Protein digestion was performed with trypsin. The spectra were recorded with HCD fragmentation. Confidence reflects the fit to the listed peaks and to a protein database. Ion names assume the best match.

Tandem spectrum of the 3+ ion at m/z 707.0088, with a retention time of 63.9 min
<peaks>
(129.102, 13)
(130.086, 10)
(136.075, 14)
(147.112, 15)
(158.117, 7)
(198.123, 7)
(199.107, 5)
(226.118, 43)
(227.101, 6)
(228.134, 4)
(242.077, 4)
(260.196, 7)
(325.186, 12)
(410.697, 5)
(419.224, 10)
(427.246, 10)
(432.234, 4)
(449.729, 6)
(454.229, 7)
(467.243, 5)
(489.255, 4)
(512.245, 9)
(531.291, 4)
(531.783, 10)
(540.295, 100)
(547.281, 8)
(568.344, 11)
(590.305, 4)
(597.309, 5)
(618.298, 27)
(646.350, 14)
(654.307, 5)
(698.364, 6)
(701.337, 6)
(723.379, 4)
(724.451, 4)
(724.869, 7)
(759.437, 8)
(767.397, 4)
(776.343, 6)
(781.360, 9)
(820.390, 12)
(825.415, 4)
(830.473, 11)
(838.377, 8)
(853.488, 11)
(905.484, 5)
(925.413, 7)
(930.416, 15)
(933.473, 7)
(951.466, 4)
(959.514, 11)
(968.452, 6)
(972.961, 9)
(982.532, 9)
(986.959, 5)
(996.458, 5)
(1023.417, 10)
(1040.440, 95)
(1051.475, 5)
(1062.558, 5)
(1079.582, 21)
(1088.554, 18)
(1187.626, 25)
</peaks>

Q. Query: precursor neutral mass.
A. The neutral mass is 2118.005 Da, from (m/z − 1.00728) × 3.

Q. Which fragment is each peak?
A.
  540.295 y9++
  1040.440 b9
  618.298 b5
  1079.582 y9
  147.112 y1
  930.416 b16++
  136.075 Y immonium
  129.102 y1-H2O
  853.488 y7
  568.344 y5
  130.086 y1-NH3
  1023.417 b9-NH3
  427.246 y7++
  531.783 y9-NH3++
  972.961 y17-H2O++
  982.532 y8
  512.245 int PEER
  781.360 b6
  838.377 b7
  260.196 y2
  925.413 b8
  701.337 precursor-NH3+++
  227.101 int PE
  776.343 b13++
  986.959 b17++
  1062.558 y9-NH3
  199.107 int PE-CO
  228.134 int NL
  432.234 b3
  590.305 a5
  724.451 y6
  531.291 y9-H2O++
  489.255 b4

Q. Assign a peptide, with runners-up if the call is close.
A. RFQGEYGSDPEERPPNLK
How sure: 0.99
Likely co-fragmented peptide: PQVEEAIVQSGQK/2 at m/z 706.87, with b2 226.118, b3 325.186, y4 419.224, b4 454.229, y5 547.281, y6 646.350, b6 654.307, y7 759.437, b7 767.397, y8 830.473, y9 959.514, y10 1088.554, y11 1187.626